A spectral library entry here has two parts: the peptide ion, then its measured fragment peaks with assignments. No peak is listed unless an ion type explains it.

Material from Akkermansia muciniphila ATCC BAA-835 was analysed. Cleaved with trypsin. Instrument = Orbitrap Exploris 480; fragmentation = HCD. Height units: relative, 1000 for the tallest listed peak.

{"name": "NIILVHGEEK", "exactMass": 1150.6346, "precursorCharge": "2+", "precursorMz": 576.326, "data": {"200.139": [1000, "a2"], "924.516": [866, "y8"], "811.431": [593, "y7"], "228.134": [517, "b2"], "599.278": [401, "y5"], "698.347": [325, "y6"], "110.071": [256, "H immonium"], "129.102": [230, "y1-H2O"], "341.218": [205, "b3"], "462.220": [177, "y4"], "462.761": [128, "y8²⁺"], "147.113": [91, "y1"], "581.269": [68, "y5-H2O"], "258.147": [56, "y2-H2O"], "199.180": [56, "int II-CO"], "130.087": [55, "y1-NH3"], "227.175": [53, "int II"], "453.174": [52, "int HGEE"], "276.155": [51, "y2"], "519.301": [47, "y9²⁺"], "906.512": [46, "y8-H2O"], "406.223": [42, "y7²⁺"], "102.056": [42, "E immonium"]}}
Probability correct: 99%

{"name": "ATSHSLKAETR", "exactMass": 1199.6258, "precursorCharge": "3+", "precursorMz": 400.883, "data": {"514.778": [1000, "y9²⁺"], "476.246": [920, "y4"], "804.458": [875, "y7"], "565.301": [716, "y10²⁺"], "276.168": [702, "y2"], "225.098": [617, "int SH"], "471.263": [576, "y8²⁺"], "604.342": [381, "y5"], "145.097": [356, "a2"], "110.071": [348, "H immonium"], "717.425": [307, "y6"], "405.210": [268, "y3"], "402.732": [250, "y7²⁺"], "462.257": [244, "y8-H2O²⁺"], "173.093": [232, "b2"], "377.203": [219, "y10³⁺"], "314.509": [186, "y8³⁺"], "343.522": [179, "y9³⁺"], "505.776": [168, "y9-H2O²⁺"], "175.119": [152, "y1"], "302.674": [128, "y5²⁺"], "312.132": [116, "int SHS"], "556.298": [112, "y10-H2O²⁺"], "197.104": [89, "int SH-CO"], "155.082": [77, "b2-H2O"], "579.287": [77, "b6-H2O"], "466.202": [73, "b5-H2O"], "294.119": [72, "int SHS-H2O"], "484.220": [68, "b5"], "413.177": [68, "int TSHS"]}}
Probability correct: 99%